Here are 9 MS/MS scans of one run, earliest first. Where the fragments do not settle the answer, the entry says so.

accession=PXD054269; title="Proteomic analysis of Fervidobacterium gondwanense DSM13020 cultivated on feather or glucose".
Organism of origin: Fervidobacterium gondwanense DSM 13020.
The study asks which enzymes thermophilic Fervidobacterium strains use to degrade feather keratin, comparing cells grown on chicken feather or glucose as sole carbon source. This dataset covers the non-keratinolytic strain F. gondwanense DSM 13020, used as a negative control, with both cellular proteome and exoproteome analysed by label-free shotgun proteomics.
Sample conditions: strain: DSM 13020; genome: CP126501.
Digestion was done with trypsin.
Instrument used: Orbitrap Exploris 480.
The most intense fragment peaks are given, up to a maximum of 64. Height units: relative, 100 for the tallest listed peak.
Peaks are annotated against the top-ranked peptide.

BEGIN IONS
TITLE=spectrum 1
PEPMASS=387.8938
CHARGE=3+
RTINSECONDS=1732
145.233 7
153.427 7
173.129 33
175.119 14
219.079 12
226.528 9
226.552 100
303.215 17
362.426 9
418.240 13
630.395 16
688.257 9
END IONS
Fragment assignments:
y1	175.119
y2	303.215
y3	418.240
y5	630.395
a2	173.129
Proposed peptide: TVM(ox)AILVDKR (0.90)
Error: +0.7 ppm | Organism: Fervidobacterium gondwanense

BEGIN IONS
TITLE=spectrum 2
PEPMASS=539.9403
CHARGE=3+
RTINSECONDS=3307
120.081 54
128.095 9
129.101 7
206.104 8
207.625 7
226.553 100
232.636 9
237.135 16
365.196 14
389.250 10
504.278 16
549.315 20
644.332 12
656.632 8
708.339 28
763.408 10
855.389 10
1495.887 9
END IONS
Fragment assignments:
y3	389.250
y4	504.278
y6	708.339
y7	855.389
b2	237.135
b3	365.196
b5	549.315
b7	763.408
y6-CH4SO	644.332
imm(F)	120.081
Proposed peptide: VHQLAVDFGM(ox)DTLR (0.99)
Error: +0.6 ppm | Organism: Fervidobacterium gondwanense

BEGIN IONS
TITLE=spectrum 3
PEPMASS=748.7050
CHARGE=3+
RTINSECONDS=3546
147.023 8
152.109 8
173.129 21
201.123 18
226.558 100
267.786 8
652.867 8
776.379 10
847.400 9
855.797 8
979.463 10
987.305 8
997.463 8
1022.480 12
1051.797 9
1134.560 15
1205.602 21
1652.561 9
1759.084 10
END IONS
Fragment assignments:
y7	776.379
y11	1134.560
y12	1205.602
y20²⁺	1022.480
b2	201.123
a2	173.129
Proposed peptide: LSSTDDIAHVASISANSEEIGK (0.60)

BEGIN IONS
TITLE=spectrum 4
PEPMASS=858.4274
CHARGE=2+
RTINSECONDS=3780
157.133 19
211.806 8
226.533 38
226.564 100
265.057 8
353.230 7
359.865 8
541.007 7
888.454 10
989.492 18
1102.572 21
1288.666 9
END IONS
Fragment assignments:
y7	888.454
y8	989.492
y9	1102.572
a2	157.133
Proposed peptide: AIENGELTEEVLNER (0.60)

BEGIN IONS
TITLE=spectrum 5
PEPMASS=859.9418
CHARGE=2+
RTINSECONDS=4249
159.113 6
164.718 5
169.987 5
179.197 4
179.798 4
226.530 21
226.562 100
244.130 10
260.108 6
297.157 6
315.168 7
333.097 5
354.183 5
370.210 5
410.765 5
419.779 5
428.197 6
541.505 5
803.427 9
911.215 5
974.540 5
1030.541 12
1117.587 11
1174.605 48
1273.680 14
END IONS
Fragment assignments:
y7	803.427
y10	1030.541
y11	1117.587
y12	1174.605
y13	1273.680
b3	244.130
b4	315.168
b4-H2O	297.157
b5-H2O	428.197
a2	159.113
int(GAM)	260.108
Proposed peptide: SVGAMVGSGGIVAITEDR (0.90)
Error: +1.3 ppm | Organism: Fervidobacterium gondwanense

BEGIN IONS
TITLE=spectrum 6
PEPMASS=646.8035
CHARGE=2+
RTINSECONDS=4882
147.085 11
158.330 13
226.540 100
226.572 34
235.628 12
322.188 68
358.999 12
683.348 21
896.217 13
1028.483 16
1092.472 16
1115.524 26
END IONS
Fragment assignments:
y2	322.188
y5	683.348
y8	1092.472
y8-CH4SO	1028.483
Proposed peptide: ISDFM(ox)FVDFR (0.90)
Error: +1.3 ppm | Organism: Fervidobacterium gondwanense

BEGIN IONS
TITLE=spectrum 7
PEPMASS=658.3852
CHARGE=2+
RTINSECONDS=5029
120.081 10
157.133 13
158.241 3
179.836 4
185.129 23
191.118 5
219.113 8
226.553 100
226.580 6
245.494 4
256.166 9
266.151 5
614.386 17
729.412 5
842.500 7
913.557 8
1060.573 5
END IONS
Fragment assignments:
y6	614.386
y7	729.412
y8	842.500
b2	185.129
b3	256.166
a2	157.133
imm(F)	120.081
Proposed peptide: ALAFAIDPSVIAK (0.90)
Error: +0.8 ppm | Organism: Fervidobacterium gondwanense

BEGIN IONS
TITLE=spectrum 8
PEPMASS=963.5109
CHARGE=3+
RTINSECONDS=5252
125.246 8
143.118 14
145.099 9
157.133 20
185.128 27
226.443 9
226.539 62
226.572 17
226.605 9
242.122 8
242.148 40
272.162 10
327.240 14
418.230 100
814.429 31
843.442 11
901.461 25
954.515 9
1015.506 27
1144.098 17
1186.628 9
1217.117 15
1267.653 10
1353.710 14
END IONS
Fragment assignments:
y4	418.230
y8	814.429
y9	901.461
y10	1015.506
y23²⁺	1217.117
y24²⁺	1267.653
b2	185.128
b3	242.148
a2	157.133
int(GLT)	272.162
Proposed peptide: ALGLTFFSERPGNVLTAVNSPEGIPSSK (0.90)
Error: +1.0 ppm | Organism: Fervidobacterium gondwanense

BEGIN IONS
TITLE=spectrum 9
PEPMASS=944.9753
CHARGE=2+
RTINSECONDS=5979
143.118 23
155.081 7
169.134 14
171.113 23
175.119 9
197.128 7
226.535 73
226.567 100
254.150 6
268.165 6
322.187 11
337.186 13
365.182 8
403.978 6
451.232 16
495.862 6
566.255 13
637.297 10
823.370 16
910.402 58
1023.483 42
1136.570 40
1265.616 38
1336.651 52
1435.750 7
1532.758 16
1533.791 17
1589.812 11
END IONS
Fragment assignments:
y1	175.119
y2	322.187
y3	451.232
y4	566.255
y5	637.297
y6	823.370
y7	910.402
y8	1023.483
y9	1136.570
y10	1265.616
y11	1336.651
y12	1435.750
y13	1532.758
y14	1589.812
b2	171.113
a2	143.118
int(GP)	155.081
int(PV-CO)	169.134
int(PV)	197.128
int(GPV)	254.150
int(PVA)	268.165
Proposed peptide: GLEGPVAELLSWADEFR (0.99)
Error: -0.3 ppm | Organism: Fervidobacterium gondwanense